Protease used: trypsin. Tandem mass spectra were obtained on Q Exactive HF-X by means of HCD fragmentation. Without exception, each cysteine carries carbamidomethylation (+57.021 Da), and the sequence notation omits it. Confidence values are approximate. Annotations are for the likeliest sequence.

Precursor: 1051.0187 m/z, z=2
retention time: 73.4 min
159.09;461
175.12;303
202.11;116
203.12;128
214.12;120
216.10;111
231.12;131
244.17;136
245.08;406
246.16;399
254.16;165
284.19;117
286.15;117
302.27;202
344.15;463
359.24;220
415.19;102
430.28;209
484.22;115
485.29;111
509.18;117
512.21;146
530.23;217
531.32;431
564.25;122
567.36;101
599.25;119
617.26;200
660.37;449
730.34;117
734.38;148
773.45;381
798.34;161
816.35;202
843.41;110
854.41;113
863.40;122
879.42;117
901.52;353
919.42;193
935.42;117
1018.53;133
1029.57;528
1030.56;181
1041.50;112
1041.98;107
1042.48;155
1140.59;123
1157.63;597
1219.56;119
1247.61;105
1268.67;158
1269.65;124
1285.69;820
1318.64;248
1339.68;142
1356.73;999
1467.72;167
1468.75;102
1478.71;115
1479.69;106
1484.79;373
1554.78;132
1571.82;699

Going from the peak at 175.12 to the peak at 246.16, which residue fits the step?
Gap 71.04: alanine (A), residue mass 71.04.

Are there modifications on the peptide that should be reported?
No modifications to list.

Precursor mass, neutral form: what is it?
2100.023 Da, found by subtracting 1.00728 from the m/z and multiplying the difference by 2.

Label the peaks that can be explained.
y1 at 175.12 | y2 at 246.16 | y3 at 359.24 | y4 at 430.28 | y5 at 531.32 | y6 at 660.37 | y7 at 773.45 | y8 at 901.52 | y9 at 1029.57 | y10 at 1157.63 | y11 at 1285.69 | y12 at 1356.73 | y13 at 1484.79 | y14 at 1571.82 | b2 at 245.08 | b3 at 344.15 | b4 at 530.23 | b5 at 617.26 | b7 at 816.35 | y10-NH3 at 1140.59 | y11-NH3 at 1268.67 | y13-NH3++ at 734.38 | y14-NH3 at 1554.78 | b4-H2O at 512.21 | b5-H2O at 599.25 | b7-H2O at 798.34 | int SQ at 216.10 | int VW at 286.15 | int SQAQ at 415.19 | imm. W at 159.09

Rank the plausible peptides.
EDVWSQAQQQQLETALAR, probability 99%

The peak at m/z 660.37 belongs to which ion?
m/z 660.37 = y6; the last 6 residues (ETALAR), charge 1+.

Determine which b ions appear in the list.
b2, b3, b4, b5 and b7.

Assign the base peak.
The signal at m/z 1356.73 is annotated y12: the last 12 residues (AQQQQLETALAR), charge 1+.

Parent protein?
Heat shock protein 40 (Hsp40, D7FN52), residues 552 to 569.